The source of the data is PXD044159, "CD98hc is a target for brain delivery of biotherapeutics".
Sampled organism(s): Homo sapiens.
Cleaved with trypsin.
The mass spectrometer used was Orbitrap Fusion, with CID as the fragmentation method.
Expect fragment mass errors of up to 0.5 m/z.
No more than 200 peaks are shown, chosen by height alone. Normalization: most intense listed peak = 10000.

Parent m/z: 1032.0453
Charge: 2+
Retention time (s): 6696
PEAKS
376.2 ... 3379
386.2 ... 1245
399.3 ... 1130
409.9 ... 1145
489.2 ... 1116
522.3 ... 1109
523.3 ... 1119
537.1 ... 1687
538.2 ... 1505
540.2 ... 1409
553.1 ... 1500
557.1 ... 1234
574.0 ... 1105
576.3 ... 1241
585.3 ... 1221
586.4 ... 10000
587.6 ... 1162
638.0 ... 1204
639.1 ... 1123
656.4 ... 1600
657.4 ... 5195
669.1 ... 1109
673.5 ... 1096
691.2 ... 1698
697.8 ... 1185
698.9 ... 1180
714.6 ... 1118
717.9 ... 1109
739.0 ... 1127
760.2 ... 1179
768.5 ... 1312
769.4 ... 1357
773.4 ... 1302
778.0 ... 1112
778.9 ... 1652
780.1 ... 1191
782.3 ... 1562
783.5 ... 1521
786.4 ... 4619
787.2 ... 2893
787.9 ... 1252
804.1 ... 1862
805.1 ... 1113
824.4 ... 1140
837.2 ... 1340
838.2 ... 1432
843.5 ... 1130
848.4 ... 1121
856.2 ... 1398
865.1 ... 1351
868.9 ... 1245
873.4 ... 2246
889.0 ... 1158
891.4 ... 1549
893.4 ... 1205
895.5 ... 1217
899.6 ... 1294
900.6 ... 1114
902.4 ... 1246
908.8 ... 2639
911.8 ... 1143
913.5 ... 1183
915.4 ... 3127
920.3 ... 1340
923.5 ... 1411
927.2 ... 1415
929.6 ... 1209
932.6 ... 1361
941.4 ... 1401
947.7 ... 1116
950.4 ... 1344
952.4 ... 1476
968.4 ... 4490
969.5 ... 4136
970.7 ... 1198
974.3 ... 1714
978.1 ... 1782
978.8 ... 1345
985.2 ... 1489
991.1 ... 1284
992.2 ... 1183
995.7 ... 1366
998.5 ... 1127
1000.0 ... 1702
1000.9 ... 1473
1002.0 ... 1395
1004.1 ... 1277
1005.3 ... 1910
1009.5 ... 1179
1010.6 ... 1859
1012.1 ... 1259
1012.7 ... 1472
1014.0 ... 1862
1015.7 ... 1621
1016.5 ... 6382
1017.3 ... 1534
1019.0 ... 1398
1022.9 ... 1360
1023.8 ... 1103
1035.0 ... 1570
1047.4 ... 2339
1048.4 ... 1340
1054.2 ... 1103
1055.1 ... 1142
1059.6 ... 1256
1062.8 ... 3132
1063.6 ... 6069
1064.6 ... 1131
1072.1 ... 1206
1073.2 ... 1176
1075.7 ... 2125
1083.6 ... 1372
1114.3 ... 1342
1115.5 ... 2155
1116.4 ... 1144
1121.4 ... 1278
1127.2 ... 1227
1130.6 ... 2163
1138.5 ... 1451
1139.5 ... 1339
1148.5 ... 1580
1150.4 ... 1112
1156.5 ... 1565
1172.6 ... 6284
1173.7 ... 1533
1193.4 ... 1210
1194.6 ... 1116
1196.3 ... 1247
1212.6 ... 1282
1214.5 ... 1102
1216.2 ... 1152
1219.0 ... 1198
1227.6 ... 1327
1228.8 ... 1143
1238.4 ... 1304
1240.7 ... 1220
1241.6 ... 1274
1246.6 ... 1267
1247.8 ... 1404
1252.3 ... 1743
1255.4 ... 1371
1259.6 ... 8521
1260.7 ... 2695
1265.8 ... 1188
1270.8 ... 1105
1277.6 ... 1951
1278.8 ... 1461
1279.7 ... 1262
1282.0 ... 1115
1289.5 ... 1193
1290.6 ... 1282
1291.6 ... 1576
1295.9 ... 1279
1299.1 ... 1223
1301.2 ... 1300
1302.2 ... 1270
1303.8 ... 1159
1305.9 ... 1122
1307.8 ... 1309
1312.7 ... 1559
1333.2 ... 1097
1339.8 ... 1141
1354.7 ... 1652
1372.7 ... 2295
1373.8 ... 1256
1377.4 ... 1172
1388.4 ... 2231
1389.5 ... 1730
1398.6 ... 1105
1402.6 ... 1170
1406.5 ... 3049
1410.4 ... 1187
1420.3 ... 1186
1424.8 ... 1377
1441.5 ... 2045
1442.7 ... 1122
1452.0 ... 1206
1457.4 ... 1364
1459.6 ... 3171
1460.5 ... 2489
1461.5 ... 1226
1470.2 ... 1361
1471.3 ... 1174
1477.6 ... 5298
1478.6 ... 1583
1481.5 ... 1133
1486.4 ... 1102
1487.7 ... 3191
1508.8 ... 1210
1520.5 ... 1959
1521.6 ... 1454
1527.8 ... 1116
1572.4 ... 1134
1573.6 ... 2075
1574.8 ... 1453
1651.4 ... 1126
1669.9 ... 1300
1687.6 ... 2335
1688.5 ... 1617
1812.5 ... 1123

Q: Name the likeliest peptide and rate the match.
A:
1) VFSNGADLSGVTEEAPLK[TMT6plex] (99%)

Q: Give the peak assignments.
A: 376.2 y_1; 489.2 y_2; 576.3 b_6; 586.4 y_3; 587.6 y_3 iso1; 657.4 y_4; 691.2 b_7; 768.5 y_5-H2O; 769.4 y_5-NH3; 786.4 y_5; 891.4 b_9; 915.4 y_6; 998.5 y_7-H2O; 1016.5 y_7; 1017.3 y_7 iso1; 1047.4 b_11; 1048.4 b_11 iso1; 1115.5 y_8; 1116.4 y_8 iso1; 1148.5 b_12; 1172.6 y_9; 1173.7 y_9 iso1; 1259.6 y_10; 1260.7 y_10 iso1; 1277.6 b_13; 1278.8 b_13 iso1; 1372.7 y_11; 1373.8 y_11 iso1; 1406.5 b_14; 1459.6 b_15-H2O; 1477.6 b_15; 1478.6 b_15 iso1; 1487.7 y_12

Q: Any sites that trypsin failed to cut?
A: None present.

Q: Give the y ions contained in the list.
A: y1, y2, y3, y4, y5, y6, y7, y8, y9, y10, y11 and y12.